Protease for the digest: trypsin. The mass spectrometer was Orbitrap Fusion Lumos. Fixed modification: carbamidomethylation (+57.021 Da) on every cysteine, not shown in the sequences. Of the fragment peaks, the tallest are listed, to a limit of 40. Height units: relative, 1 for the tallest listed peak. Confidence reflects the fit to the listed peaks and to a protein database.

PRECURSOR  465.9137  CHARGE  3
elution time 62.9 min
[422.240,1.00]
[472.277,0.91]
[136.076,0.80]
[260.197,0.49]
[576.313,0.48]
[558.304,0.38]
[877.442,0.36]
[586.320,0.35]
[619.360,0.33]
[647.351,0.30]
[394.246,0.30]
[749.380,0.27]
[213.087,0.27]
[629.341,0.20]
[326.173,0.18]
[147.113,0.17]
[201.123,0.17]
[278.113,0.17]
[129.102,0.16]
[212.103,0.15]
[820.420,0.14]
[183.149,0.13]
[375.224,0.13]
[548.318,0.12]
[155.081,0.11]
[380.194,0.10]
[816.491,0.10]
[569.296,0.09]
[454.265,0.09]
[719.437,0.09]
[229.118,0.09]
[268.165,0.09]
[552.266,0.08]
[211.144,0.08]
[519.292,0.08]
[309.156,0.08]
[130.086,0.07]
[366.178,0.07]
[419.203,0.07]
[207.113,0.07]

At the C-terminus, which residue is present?
K (lysine).

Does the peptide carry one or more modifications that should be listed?
Negative.

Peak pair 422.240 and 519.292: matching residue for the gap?
Here the gap is 97.052, a match for proline (P) with its residue mass of 97.053.

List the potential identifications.
PLGPGPGAYNPDLK (99%)

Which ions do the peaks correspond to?
129.102 y1-H2O, 130.086 y1-NH3, 136.076 imm. Y, 147.113 y1, 155.081 internal GP, 183.149 a2, 201.123 internal DL-CO, 211.144 b2, 212.103 internal NP, 213.087 internal PD, 229.118 internal DL, 260.197 y2, 268.165 b3, 278.113 internal YN, 309.156 internal GPGP, 326.173 internal PDL, 375.224 y3, 380.194 internal PGPGA, 394.246 a5, 422.240 b5, 454.265 y4-H2O, 472.277 y4, 519.292 b6, 548.318 a7, 558.304 b7-H2O, 569.296 y5-NH3, 576.313 b7, 586.320 y5, 619.360 a8, 629.341 b8-H2O, 647.351 b8, 749.380 y6, 820.420 y7, 877.442 y8

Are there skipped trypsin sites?
No site was missed.

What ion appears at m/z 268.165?
m/z 268.165 = b3; the first 3 residues (PLG), charge 1+.